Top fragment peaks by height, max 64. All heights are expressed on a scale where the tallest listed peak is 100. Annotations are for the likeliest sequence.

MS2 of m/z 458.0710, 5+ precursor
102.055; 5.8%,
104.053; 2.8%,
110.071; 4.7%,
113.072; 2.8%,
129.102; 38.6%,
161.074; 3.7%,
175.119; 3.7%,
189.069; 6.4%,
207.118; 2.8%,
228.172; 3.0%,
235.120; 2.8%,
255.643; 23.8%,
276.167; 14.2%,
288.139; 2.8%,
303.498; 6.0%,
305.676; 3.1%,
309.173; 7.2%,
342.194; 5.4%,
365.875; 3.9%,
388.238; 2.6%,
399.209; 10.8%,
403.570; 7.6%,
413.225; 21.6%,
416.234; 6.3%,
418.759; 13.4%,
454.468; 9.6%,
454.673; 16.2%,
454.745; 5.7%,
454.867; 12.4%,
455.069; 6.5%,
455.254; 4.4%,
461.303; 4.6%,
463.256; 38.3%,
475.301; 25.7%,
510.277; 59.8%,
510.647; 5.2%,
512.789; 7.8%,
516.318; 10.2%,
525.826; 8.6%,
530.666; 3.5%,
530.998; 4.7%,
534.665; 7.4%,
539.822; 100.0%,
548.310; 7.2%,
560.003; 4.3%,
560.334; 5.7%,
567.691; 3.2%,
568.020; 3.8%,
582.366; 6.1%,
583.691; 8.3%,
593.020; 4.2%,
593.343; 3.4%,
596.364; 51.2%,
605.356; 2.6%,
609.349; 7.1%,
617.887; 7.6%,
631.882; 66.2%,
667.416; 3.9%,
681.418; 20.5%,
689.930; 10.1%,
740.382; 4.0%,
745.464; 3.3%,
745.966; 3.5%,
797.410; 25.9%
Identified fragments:
102.06 Imm-E
104.05 Imm-M
110.07 Imm-H
161.07 GM-28 internal
175.12 y1
189.07 GM internal
207.12 y3^2
228.17 VK internal
235.12 PH internal
255.64 y4^2
276.17 y2
288.14 GMV internal
305.68 b5^2
309.17 y8^3
342.19 y9^3
365.88 y10^3
399.21 y7^2
403.57 y11^3
413.23 y3
416.23 VKGM internal
418.76 b7^2
454.47 precursor-18^5
454.67 precursor-18^5 M+1
454.75 y8-17^2
463.26 y8^2
475.30 b8^2
510.28 y4
512.79 y9^2
516.32 b14^3
539.82 b9^2
548.31 y10^2
560.00 b15^3
560.33 b15^3 M+1
593.02 b16^3
596.36 b10^2
609.35 y5
631.88 b11^2
681.42 b12^2
740.38 y6
745.46 b13^2
745.97 b13^2 M+1
797.41 y7
Possible sequences:
- ARRPELLLELAVKGMVPHTR	99%
PTMs: none
Elemental formula: C101H176N32O26S
Calculated monoisotopic mass: 2285.3154 Da
Matched intensity: 80%
Cleavages seen: 14 of 19
Measured neutral mass: 2285.319 Da

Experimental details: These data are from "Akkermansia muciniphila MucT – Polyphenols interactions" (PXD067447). The specimen is from Akkermansia muciniphila ATCC BAA-835. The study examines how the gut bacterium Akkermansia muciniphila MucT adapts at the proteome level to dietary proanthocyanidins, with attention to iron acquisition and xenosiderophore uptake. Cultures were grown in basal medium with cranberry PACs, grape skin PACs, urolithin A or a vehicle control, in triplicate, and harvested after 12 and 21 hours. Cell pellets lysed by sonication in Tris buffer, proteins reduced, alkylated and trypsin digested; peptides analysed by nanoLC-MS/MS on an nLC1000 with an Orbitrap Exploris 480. The sample: strain: MucT (ATCC BAA-835); material: cells; medium: basal medium; treatment: vehicle control; time: 12 h. Cleavage enzyme: trypsin. Peptides were fragmented with HCD and the spectra were recorded on Orbitrap Exploris 480.